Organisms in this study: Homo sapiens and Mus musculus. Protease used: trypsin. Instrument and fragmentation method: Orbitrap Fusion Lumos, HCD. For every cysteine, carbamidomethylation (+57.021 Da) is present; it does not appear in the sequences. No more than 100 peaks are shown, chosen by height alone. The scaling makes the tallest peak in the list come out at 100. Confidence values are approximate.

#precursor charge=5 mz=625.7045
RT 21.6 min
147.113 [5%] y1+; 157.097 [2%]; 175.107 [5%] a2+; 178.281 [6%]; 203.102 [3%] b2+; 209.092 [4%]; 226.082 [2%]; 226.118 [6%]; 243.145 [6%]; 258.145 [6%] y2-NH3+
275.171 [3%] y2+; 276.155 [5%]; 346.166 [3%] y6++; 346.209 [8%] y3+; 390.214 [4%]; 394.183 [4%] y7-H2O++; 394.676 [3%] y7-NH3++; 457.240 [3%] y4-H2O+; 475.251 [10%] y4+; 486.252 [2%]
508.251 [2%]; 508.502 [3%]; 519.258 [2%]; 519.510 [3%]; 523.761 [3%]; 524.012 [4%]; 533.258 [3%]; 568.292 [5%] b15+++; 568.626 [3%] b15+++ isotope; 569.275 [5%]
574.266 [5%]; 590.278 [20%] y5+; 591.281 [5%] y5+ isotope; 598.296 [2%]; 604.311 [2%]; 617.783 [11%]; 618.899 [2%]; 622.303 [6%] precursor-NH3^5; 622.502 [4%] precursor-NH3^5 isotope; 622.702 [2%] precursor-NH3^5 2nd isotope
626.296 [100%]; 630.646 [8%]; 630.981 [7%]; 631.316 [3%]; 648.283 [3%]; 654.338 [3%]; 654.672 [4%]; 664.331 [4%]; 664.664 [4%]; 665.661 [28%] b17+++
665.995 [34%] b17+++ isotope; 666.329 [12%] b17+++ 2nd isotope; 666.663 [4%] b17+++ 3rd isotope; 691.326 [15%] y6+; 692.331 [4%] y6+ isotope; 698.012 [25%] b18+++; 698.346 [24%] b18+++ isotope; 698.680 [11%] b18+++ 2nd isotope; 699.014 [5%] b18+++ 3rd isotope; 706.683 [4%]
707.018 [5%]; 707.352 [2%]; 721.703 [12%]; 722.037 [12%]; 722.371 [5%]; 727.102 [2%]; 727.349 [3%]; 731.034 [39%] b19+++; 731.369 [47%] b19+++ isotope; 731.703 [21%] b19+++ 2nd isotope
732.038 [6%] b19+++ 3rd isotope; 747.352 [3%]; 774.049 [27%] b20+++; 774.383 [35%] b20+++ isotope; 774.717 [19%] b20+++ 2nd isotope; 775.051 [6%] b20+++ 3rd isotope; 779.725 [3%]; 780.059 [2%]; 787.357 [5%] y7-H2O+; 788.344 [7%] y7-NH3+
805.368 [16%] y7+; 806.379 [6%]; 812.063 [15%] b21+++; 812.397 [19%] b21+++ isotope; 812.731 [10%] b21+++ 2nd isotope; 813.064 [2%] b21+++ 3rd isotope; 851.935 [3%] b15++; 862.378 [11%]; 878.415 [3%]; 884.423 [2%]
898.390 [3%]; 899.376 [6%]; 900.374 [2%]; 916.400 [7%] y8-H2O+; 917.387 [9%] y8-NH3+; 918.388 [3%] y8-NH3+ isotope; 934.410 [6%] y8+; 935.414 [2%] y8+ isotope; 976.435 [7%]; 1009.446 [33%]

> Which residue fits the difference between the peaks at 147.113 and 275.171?
Here the gap is 128.058, a match for glutamine (Q) with its residue mass of 128.059.

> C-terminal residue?
Lysine (K)

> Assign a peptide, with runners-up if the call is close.
TTGYSDRPTARRKPDYEPVENTDEAQK
Assignment confidence: confident, 99%
Likely also present: NKFDVDAADEK, 2+, precursor 626.30. Ions: b2+ (243.145), y2+ (276.155), b3+ (390.214), y5+ (533.258), b5+ (604.311), y6+ (648.283), y7+ (747.352), y8+ (862.378), b9+ (976.435), y9+ (1009.446)